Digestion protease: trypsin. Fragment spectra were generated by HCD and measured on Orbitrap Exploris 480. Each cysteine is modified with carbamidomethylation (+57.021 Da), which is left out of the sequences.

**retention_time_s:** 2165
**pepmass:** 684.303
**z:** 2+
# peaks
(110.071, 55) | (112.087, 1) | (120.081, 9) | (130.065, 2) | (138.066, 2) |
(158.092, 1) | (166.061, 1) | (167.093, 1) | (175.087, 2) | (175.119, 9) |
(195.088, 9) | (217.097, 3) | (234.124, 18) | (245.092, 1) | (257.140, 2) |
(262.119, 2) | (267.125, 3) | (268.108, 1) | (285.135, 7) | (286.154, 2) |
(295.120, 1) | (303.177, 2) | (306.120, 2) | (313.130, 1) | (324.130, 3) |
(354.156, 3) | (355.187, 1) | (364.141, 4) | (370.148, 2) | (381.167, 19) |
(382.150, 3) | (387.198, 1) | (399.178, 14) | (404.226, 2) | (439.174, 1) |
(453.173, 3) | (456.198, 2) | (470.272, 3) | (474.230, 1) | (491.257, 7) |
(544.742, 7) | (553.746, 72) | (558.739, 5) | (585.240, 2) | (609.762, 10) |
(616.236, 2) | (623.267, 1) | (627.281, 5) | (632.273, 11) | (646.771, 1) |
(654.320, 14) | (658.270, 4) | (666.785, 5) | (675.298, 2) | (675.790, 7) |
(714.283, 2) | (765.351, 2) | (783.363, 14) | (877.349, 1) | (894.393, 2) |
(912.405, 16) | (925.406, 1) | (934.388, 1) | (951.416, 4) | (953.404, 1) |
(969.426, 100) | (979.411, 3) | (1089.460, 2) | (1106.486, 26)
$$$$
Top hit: NFHGEEYSTQR
Probability: 0.99
Other candidates: none in contention
Modified residues: none
Theoretical neutral mass: 1366.5902 Da
Matched intensity: 86%
Cleavages seen: 10 of 10
Precursor neutral mass: 1366.591 Da
Order not fixed by the main ion series: none
Fragment matches: y1 at 175.119; y2 at 303.177; y3 at 404.226; y4 at 491.257; y5 at 654.320; y6 at 783.363; y7 at 912.405; y8 at 969.426; y9 at 1106.486; y9^2 at 553.746; y10^2 at 627.281; b2 at 262.119; b3 at 399.178; b4 at 456.198; b5 at 585.240; b6 at 714.283; b7 at 877.349; b7^2 at 439.174; y1-NH3 at 158.092; y2-NH3 at 286.154; y3-NH3 at 387.198; y4-NH3 at 474.230; y6-H2O at 765.351; y7-H2O at 894.393; y8-H2O at 951.416; y9-NH3 at 1089.460; y9-H2O^2 at 544.742; b2-NH3 at 245.092; b3-H2O at 381.167; b3-NH3 at 382.150; a2 at 234.124; precursor-H2O^2 at 675.298; precursor-NH3^2 at 675.790; internal HG-CO at 167.093; internal HG at 195.088; internal FH-CO at 257.140; internal FH at 285.135; internal HGE-H2O at 306.120; internal HGE at 324.130; internal HGEE at 453.173; immonium H at 110.071; immonium R-NH3 at 112.087; immonium F at 120.081